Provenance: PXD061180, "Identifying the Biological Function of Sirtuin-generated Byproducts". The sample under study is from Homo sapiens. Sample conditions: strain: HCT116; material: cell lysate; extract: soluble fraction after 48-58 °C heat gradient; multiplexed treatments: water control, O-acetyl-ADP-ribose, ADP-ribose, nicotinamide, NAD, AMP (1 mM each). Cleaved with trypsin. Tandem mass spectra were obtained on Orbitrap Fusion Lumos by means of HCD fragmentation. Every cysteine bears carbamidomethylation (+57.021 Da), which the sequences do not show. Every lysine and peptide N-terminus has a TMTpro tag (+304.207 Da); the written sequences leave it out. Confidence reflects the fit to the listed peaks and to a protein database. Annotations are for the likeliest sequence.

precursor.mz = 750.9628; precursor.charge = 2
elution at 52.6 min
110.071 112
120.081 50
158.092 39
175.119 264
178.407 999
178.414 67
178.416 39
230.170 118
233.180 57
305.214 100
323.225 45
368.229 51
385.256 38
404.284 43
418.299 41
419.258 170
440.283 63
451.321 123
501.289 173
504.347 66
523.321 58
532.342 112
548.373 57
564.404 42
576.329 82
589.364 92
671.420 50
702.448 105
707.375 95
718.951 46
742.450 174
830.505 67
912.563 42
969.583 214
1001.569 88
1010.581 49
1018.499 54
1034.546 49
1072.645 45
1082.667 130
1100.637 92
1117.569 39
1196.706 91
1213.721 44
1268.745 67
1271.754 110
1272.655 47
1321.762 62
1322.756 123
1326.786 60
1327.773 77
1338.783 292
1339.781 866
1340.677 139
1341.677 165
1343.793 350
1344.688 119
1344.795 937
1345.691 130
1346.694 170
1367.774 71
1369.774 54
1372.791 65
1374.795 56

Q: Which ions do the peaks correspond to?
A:
ion	m/z
y1	175.12
y6	671.42
y8	912.56
y9	969.58
y10	1082.67
b1	419.26
b2	532.34
b3	589.36
b4	702.45
b5	830.51
b7	1001.57
b8	1100.64
b9	1213.72
y1-NH3	158.09
b9-NH3	1196.71
a2	504.35
a8	1072.65
precursor-NH3 2+	742.45
whole tag	305.21

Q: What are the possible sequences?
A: NIGLQNGVLLR
Est. probability: 99%

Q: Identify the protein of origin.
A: Splicing factor 3B subunit 3 (SF3B3, Q15393), residues 666 to 676.

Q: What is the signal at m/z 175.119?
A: mz=175.119; ion=y1; description=the last residue (R), charge 1+